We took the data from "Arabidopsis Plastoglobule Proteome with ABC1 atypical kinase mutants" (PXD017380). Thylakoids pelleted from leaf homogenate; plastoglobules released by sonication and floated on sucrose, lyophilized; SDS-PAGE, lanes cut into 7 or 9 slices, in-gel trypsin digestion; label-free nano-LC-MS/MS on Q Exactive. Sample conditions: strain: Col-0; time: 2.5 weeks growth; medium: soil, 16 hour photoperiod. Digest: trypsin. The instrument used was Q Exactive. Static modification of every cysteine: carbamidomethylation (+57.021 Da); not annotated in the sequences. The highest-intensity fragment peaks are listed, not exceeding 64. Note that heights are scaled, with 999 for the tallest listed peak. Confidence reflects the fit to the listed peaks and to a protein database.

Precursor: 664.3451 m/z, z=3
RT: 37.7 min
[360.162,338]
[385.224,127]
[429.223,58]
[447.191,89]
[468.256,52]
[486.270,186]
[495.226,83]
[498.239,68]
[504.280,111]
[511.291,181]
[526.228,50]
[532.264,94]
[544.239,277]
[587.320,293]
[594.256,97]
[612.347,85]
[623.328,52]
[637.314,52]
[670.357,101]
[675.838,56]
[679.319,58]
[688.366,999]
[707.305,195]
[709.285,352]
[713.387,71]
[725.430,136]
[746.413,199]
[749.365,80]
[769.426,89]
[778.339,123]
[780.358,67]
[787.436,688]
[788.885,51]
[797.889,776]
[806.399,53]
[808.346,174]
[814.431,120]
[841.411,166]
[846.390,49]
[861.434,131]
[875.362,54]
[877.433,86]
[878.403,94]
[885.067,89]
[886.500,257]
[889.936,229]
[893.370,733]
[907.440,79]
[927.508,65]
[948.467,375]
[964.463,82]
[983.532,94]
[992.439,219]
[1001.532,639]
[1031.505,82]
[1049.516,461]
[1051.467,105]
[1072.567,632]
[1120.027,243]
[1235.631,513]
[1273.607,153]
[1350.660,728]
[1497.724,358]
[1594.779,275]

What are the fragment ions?
688.366 → y6
797.889 → y14^2
1350.660 → y12
787.436 → y7
1001.532 → y9
1072.567 → y10
1235.631 → y11
1497.724 → y13
709.285 → internal PFDYAD
587.320 → y5
544.239 → internal PSPFD
1594.779 → y14
886.500 → y8
889.936 → y16^2
707.305 → internal PSPFDY
486.270 → y4
841.411 → y15^2
385.224 → y3
670.357 → y6-H2O
594.256 → internal PFDYA
983.532 → y9-H2O
769.426 → y7-H2O
447.191 → internal SPFD
749.365 → y13^2
675.838 → y12^2
468.256 → y4-H2O
788.885 → y14-H2O^2

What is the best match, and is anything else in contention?
VIPSPFDYADVVTTTTHK
Certainty: 99%
Next best: n/a

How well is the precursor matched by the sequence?
The computed m/z is 664.3422; the error is therefore +4.4 ppm.

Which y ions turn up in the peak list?
y3, y4, y5, y6, y7, y8, y9, y10, y11, y12, y13, y14, y15 and y16.

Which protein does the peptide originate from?
Serine hydroxymethyltransferase 1, mitochondrial (SHM1, Q9SZJ5), residues 269 to 286; it is shared, with other genes numbering 2.

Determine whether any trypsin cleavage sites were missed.
Missed sites: 0.